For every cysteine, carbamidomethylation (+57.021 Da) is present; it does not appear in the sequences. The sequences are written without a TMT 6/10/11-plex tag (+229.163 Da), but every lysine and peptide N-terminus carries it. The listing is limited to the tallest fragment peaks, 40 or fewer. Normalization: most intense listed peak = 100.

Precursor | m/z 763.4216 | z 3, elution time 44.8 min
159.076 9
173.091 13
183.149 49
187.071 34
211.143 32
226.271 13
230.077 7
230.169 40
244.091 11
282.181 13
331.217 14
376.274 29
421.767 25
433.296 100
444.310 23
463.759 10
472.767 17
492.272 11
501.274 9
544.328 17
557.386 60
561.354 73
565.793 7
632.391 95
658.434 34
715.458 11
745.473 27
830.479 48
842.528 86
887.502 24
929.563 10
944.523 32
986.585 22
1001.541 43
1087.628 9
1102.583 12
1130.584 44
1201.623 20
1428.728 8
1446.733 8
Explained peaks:
376.274  y1
433.296  y2
561.354  y3
632.391  y4
745.473  y5
842.528  y6
421.767  y6^2
929.563  y7
986.585  y8
1087.628  y9
331.217  b1
557.386  b3
658.434  b4
715.458  b5
830.479  b6
887.502  b7
944.523  b8
1001.541  b9
1130.584  b10
1201.623  b11
1446.733  b14
159.076  TG internal
173.091  AT internal
183.149  PL-CO internal
187.071  GE internal
211.143  PL internal
230.077  GDG internal
244.091  GGE internal
282.181  PLA internal
230.169  whole tag
Assignment: TLLTGDGGGEATGSPLAQGK
Est. probability: 0.99
Runners-up: none found
Calculated mass: 2287.2425 Da
Bonds covered: 18 of 19
Residues the ladder does not order: none

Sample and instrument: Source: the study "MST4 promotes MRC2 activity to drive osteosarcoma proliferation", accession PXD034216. The sample is from Homo sapiens. Sample conditions: strain: SaOS-2; material: osteosarcoma cells; tmt mix: MST4 overexpression and empty vector control, three replicates each. Digest: trypsin. Instrument: Orbitrap Fusion (fragmentation by HCD).